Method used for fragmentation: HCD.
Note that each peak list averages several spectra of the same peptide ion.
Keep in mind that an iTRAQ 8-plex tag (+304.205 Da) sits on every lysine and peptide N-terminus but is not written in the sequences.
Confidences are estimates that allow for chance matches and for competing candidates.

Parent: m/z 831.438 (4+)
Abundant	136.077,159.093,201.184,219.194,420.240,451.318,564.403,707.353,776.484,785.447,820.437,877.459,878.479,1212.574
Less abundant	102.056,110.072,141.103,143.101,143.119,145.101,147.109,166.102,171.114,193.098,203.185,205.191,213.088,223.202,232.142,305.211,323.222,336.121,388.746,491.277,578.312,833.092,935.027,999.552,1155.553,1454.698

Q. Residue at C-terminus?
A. Lysine (K)

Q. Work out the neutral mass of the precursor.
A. The m/z less the proton mass (1.00728), all multiplied by 4, is 3321.723 Da.

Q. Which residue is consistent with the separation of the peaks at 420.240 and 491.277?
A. Peak-to-peak difference 71.037; matches alanine (A), residue mass 71.037.

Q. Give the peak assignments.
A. 451.318 -> y1 +K; 564.403 -> y2 +L; 776.484 -> y4 +PD; 388.746 -> y4 2+; 785.447 -> y12 2+; 878.479 -> y13 2+ +W; 935.027 -> y14 2+ +I; 999.552 -> y15 2+ +E; 420.240 -> b1 +D; 491.277 -> b2 +A; 578.312 -> b3 +S; 707.353 -> b4 +E; 820.437 -> b5 +L; 877.459 -> b6 +G; 1155.553 -> b8 +YD; 1212.574 -> b9 +G; 1454.698 -> b11 +IE; 143.119 -> LG-CO internal; 171.114 -> LG internal; 213.088 -> PD internal; 336.121 -> GYD internal; 102.056 -> immonium E; 110.072 -> immonium H; 136.077 -> immonium Y; 159.093 -> immonium W; 305.211 -> whole tag

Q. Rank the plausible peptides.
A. DASELGYDGIEIWGGRPHAFAPDLK - 0.99

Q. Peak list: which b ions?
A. b1, b2, b3, b4, b5, b6, b8, b9 and b11.

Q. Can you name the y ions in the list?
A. y1, y2, y4, y12, y13, y14 and y15.

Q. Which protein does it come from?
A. Fructoselysine 3-epimerase (frlC, P45541), residues 21 to 45.